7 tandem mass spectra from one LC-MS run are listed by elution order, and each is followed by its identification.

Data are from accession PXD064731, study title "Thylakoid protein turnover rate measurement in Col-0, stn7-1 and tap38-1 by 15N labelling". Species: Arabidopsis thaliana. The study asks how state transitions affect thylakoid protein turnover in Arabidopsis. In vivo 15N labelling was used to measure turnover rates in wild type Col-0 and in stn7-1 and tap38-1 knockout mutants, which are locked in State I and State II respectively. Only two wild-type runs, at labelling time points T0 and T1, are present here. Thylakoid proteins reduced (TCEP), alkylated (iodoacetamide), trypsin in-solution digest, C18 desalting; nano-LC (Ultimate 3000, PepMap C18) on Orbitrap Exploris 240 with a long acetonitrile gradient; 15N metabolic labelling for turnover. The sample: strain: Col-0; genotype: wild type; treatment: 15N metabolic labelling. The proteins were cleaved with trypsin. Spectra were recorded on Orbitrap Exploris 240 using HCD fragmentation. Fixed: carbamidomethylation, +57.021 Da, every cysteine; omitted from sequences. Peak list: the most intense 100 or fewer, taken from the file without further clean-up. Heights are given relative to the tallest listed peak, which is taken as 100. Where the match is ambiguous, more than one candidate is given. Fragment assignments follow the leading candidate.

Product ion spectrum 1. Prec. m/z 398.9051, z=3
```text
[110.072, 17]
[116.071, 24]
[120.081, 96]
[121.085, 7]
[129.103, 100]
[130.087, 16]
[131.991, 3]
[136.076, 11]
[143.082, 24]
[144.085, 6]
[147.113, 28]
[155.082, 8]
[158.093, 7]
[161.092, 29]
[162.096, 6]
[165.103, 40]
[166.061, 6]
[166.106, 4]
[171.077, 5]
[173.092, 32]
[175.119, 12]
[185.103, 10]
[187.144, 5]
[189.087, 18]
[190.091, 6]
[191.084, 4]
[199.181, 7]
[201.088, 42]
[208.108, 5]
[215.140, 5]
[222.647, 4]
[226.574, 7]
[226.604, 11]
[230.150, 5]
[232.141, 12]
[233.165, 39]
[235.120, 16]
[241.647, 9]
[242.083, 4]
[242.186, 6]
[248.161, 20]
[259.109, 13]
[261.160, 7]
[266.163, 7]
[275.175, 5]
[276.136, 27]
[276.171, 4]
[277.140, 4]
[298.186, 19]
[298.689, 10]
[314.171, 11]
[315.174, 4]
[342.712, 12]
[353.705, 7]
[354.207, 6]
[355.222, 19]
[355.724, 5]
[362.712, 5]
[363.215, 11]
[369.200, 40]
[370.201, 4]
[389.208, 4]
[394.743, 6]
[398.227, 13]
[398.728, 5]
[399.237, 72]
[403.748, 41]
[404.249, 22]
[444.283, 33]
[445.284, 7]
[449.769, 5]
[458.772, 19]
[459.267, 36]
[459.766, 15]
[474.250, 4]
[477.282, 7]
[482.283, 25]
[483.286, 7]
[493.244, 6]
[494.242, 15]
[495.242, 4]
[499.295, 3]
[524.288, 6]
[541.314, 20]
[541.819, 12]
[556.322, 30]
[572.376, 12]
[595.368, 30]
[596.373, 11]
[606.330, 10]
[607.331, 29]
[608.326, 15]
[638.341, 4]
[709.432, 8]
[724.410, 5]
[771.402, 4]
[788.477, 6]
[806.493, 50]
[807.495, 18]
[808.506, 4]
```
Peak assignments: 147.11 (y1), 248.16 (y2), 444.28 (y4), 222.65 (y4^2), 572.38 (y5), 709.43 (y6), 355.22 (y6^2), 806.49 (y7), 403.75 (y7^2), 541.31 (y9^2), 261.16 (b2), 129.10 (y1-H2O), 130.09 (y1-NH3), 230.15 (y2-H2O), 116.07 (y2-NH3^2), 788.48 (y7-H2O), 394.74 (y7-H2O^2), 458.77 (y8-H2O^2), 459.27 (y8-NH3^2), 233.17 (a2), 363.22 (int(PHK)), 110.07 (Imm-H), 120.08 (Imm-F), 121.09 (Imm-F M+1), 355.72 (y6^2 M+1), 404.25 (y7^2 M+1), 445.28 (y4 M+1), 459.77 (y8-NH3^2 M+1), 541.82 (y9^2 M+1), 807.50 (y7 M+1)
Potential peptides: {"LFQPHKPVTK": "high, 99%"}
Elemental formula: C57H91N15O13
Bonds covered: 8 of 9
Observed mass: 1193.693 Da

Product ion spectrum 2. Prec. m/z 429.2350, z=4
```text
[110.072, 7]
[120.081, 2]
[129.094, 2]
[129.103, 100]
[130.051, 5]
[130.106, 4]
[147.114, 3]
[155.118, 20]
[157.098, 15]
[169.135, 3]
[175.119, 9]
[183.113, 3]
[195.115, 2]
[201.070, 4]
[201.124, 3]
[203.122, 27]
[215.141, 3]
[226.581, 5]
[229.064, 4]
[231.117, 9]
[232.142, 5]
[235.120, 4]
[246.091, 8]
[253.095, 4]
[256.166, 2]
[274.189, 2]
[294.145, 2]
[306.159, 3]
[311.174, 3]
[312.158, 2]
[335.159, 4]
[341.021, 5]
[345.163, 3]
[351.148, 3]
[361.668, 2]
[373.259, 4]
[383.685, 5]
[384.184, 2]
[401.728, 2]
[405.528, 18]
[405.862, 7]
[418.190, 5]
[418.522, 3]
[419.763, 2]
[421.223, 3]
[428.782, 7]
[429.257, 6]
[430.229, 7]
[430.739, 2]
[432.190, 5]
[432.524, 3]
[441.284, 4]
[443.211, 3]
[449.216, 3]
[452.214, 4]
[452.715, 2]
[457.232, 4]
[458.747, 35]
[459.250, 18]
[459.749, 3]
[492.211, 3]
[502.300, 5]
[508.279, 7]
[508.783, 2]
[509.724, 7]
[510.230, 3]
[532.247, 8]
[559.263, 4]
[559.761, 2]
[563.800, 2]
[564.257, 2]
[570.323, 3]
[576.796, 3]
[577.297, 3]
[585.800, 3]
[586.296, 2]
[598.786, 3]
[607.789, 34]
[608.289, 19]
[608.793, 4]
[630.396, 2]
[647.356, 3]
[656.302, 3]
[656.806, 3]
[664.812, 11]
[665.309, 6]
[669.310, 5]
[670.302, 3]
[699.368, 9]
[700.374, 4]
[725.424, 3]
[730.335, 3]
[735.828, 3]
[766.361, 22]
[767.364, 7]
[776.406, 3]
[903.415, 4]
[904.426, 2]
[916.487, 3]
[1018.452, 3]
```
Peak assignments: 175.12 (y1), 274.19 (y2), 373.26 (y3), 502.30 (y4), 630.40 (y5), 401.73 (y7^2), 916.49 (y9), 458.75 (y9^2), 508.28 (y10^2), 441.28 (b4), 570.32 (b5), 699.37 (b6), 563.80 (y11-H2O^2), 459.25 (y9^2 M+1), 459.75 (y9^2 M+2), 508.78 (y10^2 M+1), 700.37 (b6 M+1)
Potential peptides: {"KLQAEEVGGGDKEVVR": "high, 99%"}
Elemental formula: C72H124N22O26
Bonds covered: 10 of 15
Observed mass: 1712.911 Da

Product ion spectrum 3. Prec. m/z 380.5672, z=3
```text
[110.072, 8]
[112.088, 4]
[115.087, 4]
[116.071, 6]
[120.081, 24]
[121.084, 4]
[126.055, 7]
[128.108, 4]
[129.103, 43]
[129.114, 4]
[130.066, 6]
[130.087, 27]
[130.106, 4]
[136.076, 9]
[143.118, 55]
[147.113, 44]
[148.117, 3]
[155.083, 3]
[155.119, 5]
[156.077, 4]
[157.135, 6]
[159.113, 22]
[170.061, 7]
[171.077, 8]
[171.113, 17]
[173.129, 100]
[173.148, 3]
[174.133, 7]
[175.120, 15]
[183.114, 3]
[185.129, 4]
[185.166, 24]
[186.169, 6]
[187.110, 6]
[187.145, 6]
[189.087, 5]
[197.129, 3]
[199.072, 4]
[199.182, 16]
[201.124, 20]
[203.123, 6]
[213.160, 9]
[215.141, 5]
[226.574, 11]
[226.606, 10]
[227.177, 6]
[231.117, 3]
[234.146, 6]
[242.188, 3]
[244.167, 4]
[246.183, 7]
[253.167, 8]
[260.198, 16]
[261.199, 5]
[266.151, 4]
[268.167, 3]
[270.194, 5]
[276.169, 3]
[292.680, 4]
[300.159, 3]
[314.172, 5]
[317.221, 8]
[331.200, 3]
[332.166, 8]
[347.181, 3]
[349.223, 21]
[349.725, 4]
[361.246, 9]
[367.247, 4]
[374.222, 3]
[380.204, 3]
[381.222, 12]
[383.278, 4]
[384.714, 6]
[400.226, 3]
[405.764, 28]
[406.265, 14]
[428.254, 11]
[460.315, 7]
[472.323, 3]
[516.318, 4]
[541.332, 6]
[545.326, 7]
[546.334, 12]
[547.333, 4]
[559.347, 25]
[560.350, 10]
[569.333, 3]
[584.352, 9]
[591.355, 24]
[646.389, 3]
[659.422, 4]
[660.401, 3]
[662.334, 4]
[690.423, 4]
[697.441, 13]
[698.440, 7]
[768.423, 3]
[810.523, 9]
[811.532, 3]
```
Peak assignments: 147.11 (y1), 234.15 (y2), 331.20 (y3), 428.25 (y4), 584.35 (y5), 292.68 (y5^2), 697.44 (y6), 349.22 (y6^2), 810.52 (y7), 405.76 (y7^2), 129.10 (y1-H2O), 130.09 (y1-NH3), 314.17 (y3-NH3), 199.07 (b2-H2O), 189.09 (a2), 112.09 (Imm-R-NH3), 129.11 (Imm-R), 148.12 (y1 M+1), 349.73 (y6^2 M+1), 406.27 (y7^2 M+1), 698.44 (y6 M+1), 811.53 (y7 M+1)
Potential peptides: {"ESILLRPPSK": "high, 99%"}
Elemental formula: C51H90N14O15
Bonds covered: 7 of 9
Observed mass: 1138.680 Da

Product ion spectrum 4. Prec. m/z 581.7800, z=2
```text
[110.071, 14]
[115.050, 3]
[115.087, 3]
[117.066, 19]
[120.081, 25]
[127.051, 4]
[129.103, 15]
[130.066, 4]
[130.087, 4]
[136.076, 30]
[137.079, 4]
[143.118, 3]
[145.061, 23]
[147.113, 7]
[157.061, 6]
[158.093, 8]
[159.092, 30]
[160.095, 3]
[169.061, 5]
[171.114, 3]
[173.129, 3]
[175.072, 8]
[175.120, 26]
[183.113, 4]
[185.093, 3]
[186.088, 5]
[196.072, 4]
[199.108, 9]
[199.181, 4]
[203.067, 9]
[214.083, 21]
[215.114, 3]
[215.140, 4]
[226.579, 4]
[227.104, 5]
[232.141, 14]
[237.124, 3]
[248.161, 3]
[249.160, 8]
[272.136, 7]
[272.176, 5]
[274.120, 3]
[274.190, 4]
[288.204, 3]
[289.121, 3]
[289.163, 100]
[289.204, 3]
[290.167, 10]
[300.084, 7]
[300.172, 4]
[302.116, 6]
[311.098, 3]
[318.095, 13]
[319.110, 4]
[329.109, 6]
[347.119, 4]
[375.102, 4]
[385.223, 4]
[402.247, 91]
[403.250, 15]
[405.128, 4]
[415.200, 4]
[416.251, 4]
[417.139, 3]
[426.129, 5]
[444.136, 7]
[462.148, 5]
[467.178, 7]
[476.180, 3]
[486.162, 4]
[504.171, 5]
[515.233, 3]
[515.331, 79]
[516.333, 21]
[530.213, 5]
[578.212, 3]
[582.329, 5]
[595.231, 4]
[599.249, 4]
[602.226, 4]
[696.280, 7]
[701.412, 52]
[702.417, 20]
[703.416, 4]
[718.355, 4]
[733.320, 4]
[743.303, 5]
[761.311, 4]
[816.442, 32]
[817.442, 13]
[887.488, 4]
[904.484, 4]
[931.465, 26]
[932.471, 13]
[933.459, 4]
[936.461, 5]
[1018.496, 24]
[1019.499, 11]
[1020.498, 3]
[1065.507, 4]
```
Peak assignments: 175.12 (y1), 232.14 (y2), 289.16 (y3), 402.25 (y4), 515.33 (y5), 701.41 (y6), 816.44 (y7), 931.47 (y8), 1018.50 (y9), 145.06 (b2), 347.12 (b4), 462.15 (b5), 761.31 (b7), 158.09 (y1-NH3), 215.11 (y2-NH3), 272.14 (y3-NH3), 385.22 (y4-NH3), 127.05 (b2-H2O), 214.08 (b3-H2O), 329.11 (b4-H2O), 444.14 (b5-H2O), 743.30 (b7-H2O), 117.07 (a2), 733.32 (a7), 115.05 (int(GG)), 143.12 (int(IG-CO)), 157.06 (int(SS-H2O)), 171.11 (int(IG)), 175.07 (int(SS)), 203.07 (int(SD)), 272.18 (int(WL-CO)), 274.12 (int(DW-CO)), 300.08 (int(SDD-H2O)), 300.17 (int(WL)), 302.12 (int(DW)), 318.10 (int(SDD)), 405.13 (int(SSDD)), 415.20 (int(DWL)), 417.14 (int(DDW)), 504.17 (int(SDDW)), 159.09 (Imm-W), 160.10 (Imm-W M+1), 290.17 (y3 M+1), 403.25 (y4 M+1), 516.33 (y5 M+1), 702.42 (y6 M+1), 703.42 (y6 M+2), 817.44 (y7 M+1), 932.47 (y8 M+1), 1019.50 (y9 M+1), 1020.50 (y9 M+2)
Potential peptides: {"GSSDDWLIGGR": "high, 99%"}
Elemental formula: C49H75N15O18
Bonds covered: 9 of 10
Observed mass: 1161.545 Da

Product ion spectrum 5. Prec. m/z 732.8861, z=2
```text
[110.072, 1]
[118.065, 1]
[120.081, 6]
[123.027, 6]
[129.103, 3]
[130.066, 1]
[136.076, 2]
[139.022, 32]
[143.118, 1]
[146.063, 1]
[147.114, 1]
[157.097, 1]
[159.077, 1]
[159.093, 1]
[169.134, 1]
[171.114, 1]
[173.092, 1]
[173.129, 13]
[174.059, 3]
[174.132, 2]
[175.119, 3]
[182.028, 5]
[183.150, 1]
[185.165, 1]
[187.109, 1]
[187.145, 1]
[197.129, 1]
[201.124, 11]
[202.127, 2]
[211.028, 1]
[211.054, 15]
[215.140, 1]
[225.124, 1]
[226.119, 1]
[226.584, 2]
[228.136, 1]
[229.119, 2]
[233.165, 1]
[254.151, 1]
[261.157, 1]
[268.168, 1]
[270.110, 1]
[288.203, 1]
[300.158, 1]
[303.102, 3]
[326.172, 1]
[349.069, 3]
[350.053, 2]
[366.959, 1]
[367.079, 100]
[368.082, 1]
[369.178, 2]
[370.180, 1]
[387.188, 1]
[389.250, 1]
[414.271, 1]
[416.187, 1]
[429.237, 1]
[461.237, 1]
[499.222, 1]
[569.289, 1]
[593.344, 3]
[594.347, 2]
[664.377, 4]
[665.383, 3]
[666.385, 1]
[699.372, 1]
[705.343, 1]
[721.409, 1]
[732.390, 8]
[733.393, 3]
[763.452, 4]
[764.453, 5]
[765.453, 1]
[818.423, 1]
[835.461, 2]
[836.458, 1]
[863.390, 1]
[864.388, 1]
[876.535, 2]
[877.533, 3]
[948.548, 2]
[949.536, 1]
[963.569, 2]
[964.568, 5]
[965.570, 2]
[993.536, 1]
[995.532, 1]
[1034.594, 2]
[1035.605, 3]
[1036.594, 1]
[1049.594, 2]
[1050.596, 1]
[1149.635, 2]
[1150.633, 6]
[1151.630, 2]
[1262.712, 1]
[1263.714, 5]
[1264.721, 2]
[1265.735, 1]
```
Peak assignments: 147.11 (y1), 721.41 (y7), 835.46 (y8), 948.55 (y9), 1049.59 (y10), 174.06 (b1), 303.10 (b2), 416.19 (b3), 129.10 (y1-H2O), 818.42 (y8-NH3), 499.22 (b4-H2O), 146.06 (a1), 836.46 (y8 M+1), 1050.60 (y10 M+1)
Potential peptides: {"(+42.01)-MELTLNSSSSLIK": "fairly high, 90%"}
Elemental formula: C62H109N15O23S
Bonds covered: 7 of 12
Observed mass: 1463.758 Da
Probably co-isolated: TVIDASLVAGFTIR/2 at m/z 731.92, with 175.12 (y1), 201.12 (b2), 288.20 (y2), 429.24 (b4), 593.34 (y5), 664.38 (y6), 763.45 (y7), 876.54 (y8), 963.57 (y9), 1149.64 (y11), 1262.71 (y12)

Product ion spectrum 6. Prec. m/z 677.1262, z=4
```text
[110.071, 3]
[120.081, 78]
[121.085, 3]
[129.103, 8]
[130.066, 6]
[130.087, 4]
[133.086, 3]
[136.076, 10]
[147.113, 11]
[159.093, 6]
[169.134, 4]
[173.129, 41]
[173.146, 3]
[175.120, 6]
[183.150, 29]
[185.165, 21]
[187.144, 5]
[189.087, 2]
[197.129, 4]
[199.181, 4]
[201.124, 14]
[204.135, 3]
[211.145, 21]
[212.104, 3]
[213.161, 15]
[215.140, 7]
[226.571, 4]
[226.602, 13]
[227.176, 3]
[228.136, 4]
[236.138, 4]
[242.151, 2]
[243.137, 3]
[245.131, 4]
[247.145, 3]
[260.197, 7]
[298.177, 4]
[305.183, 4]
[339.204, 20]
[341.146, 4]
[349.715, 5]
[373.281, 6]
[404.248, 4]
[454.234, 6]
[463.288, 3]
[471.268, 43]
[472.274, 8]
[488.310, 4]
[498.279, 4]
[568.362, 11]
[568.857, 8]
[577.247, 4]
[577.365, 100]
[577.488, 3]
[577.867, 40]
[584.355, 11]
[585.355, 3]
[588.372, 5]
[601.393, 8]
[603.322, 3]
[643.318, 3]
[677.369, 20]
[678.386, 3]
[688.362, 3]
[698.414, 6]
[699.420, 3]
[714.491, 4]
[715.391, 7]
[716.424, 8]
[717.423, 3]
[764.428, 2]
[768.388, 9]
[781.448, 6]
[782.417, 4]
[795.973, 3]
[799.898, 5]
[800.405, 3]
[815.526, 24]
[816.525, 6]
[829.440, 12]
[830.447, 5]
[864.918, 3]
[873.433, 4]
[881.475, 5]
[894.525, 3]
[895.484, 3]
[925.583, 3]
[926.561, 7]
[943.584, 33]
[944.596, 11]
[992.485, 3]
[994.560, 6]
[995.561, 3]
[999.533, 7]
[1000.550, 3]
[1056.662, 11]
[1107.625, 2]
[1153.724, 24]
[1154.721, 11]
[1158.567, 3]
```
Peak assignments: 175.12 (y1), 471.27 (y4), 236.14 (y4^2), 584.36 (y5), 715.39 (y6), 829.44 (y7), 999.53 (y9), 213.16 (b2), 768.39 (b8), 881.48 (b9), 994.56 (b10), 1107.63 (b11), 454.23 (y4-NH3), 339.20 (b4-H2O), 185.17 (a2), 341.15 (int(PNE)), 472.27 (y4 M+1), 585.36 (y5 M+1), 830.45 (y7 M+1), 995.56 (b10 M+1)
Potential peptides: {"IVSGAPNEILLVLDGNTGLNMLPQAR": "fairly high, 90%"}
Elemental formula: C118H201N33O37S
Bonds covered: 11 of 25
Observed mass: 2704.476 Da
Probably co-isolated: SLPLQTLIDILK/2 at m/z 677.43, with 147.11 (y1), 201.12 (b2), 260.20 (y2), 298.18 (b3), 373.28 (y3), 488.31 (y4), 601.39 (y5), 815.53 (y7), 943.58 (y8), 1056.66 (y9), 1153.72 (y10)

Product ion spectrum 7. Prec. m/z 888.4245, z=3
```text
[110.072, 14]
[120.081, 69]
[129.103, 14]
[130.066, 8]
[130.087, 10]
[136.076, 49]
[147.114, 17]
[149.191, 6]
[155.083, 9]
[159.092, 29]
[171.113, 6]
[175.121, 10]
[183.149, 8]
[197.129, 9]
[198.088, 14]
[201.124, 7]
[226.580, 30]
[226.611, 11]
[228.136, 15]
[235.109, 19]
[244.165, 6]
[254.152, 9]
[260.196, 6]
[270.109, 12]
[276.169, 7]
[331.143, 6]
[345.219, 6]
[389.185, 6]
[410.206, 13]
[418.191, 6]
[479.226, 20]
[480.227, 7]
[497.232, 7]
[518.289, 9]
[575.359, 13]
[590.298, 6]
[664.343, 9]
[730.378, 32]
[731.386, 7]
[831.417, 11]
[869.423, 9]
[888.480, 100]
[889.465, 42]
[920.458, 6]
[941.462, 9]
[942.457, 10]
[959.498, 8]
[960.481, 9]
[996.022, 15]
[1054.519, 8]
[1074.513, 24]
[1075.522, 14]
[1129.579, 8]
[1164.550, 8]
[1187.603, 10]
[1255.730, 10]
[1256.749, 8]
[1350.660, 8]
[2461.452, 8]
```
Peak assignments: 175.12 (y1), 276.17 (y2), 518.29 (y4), 730.38 (y6), 831.42 (y7), 959.50 (y8), 1074.51 (y9), 1187.60 (y10), 1350.66 (y11), 410.21 (b4), 497.23 (b5), 1054.52 (b10), 941.46 (y8-H2O), 942.46 (y8-NH3), 479.23 (b5-H2O), 155.08 (a2), 254.15 (a3), 331.14 (int(QAM)), 136.08 (Imm-Y), 480.23 (b5-H2O M+1), 731.39 (y6 M+1), 1075.52 (y9 M+1)
Potential peptides: {"(-17.03)-QAVQSMVQQAMQYIDQTPDIETR": "high, 99%"}
Elemental formula: C112H179N31O40S2
Bonds covered: 12 of 22
Observed mass: 2662.252 Da